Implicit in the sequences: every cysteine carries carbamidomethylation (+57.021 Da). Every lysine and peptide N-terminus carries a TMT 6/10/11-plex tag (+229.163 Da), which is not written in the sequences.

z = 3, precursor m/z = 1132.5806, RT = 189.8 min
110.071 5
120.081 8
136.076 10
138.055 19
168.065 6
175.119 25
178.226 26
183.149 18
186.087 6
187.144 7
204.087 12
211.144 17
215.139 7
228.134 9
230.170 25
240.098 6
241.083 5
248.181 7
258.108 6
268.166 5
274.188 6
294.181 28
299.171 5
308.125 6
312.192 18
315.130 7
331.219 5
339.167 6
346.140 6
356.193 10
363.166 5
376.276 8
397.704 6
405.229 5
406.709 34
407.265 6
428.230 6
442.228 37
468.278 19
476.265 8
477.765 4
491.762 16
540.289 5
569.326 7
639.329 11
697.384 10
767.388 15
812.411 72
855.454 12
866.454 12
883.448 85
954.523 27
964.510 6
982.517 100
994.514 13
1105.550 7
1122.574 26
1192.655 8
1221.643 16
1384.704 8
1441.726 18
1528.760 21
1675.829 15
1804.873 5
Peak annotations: y1 (175.12); y2 (274.19); y3 (405.23); y4 (476.27); y5 (639.33); y6 (767.39); y7 (866.45); y8 (994.51); y9 (1122.57); y10 (1221.64); y11 (1384.70); y12 (1441.73); y13 (1528.76); y14 (1675.83); y15 (1804.87); b1 (331.22); b2 (468.28); b3 (569.33); b4 (697.38); b5 (812.41); b5^2 (406.71); b6 (883.45); b6^2 (442.23); b7 (982.52); b7^2 (491.76); b8^2 (540.29); b9 (1192.66); y9-NH3 (1105.55); b5-H2O^2 (397.70); b7-H2O (964.51); a6 (855.45); a7 (954.52); internal PL-CO (183.15); internal GQ (186.09); internal LT-CO (187.14); internal PL (211.14); internal LT (215.14); internal VQ (228.13); internal QE-H2O (240.10); internal QE (258.11); internal AVP (268.17); internal PLT-H2O (294.18); internal LGQ (299.17); internal SGY (308.13); internal PLT (312.19); internal QDA (315.13); internal VQQ (356.19); internal QYA (363.17); immonium H (110.07); immonium F (120.08); immonium Y (136.08); whole tag (230.17)
Interpretation: THTQDAVPLTLGQEFSGYVQQVQYAMVR - almost certain
Elemental formula: C148[13C]4H236N39[15N]O46S
Share of listed intensity explained: 89%
Cleavages seen: 24 of 27
Protein: Fumarate hydratase, mitochondrial (Fh, P97807)
Residues: 231-258
Precursor neutral mass: 3394.720 Da
Residues whose order the peaks leave open: T10-Q13

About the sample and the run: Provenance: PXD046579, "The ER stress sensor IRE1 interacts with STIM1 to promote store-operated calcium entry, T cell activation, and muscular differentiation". The analysed material came from Mus musculus. The protease used was trypsin. How were the spectra acquired? On Orbitrap Fusion Lumos, using HCD.